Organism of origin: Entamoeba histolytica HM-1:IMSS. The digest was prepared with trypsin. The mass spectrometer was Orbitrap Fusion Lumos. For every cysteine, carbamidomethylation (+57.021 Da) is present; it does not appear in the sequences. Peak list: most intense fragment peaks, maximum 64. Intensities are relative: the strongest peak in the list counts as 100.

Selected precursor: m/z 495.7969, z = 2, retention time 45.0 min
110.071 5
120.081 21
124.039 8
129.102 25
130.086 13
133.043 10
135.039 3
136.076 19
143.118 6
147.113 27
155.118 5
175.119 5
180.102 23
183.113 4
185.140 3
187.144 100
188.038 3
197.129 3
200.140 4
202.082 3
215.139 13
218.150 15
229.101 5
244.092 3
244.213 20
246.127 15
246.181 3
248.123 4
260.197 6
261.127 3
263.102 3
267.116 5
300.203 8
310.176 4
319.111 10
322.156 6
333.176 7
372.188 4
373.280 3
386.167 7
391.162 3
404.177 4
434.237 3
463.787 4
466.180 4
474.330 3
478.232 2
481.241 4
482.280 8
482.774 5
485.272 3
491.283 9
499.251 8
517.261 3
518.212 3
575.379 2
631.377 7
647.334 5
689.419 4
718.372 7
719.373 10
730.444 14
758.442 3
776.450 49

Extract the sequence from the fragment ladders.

The precursor sits at m/z 495.7969 with charge 2+, so the neutral mass is 989.579 Da.

y fragments, read from the C-terminus, starting with one water and one proton (19.018):
y1 147.113: +128.095 = K
y2 260.197: +113.084 = L/I
y3 373.280: +113.083 = L/I
y4 474.330: +101.050 = T
y5 575.379: +101.049 = T
y6 689.419: +114.040 = N
y7 776.450: +87.031 = S
From the end of the y ladder to the whole peptide (MH+): 214.14 = perhaps L/I + T (order unknown)

b ladder, starting at 1.007 for a proton, read from the N-terminus:
b2 215.139: +214.132 = perhaps L/I + T (order unknown)
b ion 517.261: +302.122 = an unresolved gap

These singly charged ions give only part of the sequence: <gap 214.132>SNTTLLK. Mass does not tell L from I, so L stands for either.

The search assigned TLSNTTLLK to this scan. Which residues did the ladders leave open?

Gap 214.132 -> TL (214.132)
Total: 989.576 Da calculated, 989.579 Da from the precursor.

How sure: 99%
Peak labels: 129.102 -> y1-H2O+, 130.086 -> y1-NH3+, 147.113 -> y1+, 187.144 -> a2+, 197.129 -> b2-H2O+, 215.139 -> b2+, 260.197 -> y2+, 373.280 -> y3+, 404.177 -> int. SNTT, 474.330 -> y4+, 499.251 -> b5-H2O+, 517.261 -> b5+, 575.379 -> y5+, 689.419 -> y6+, 758.442 -> y7-H2O+, 776.450 -> y7+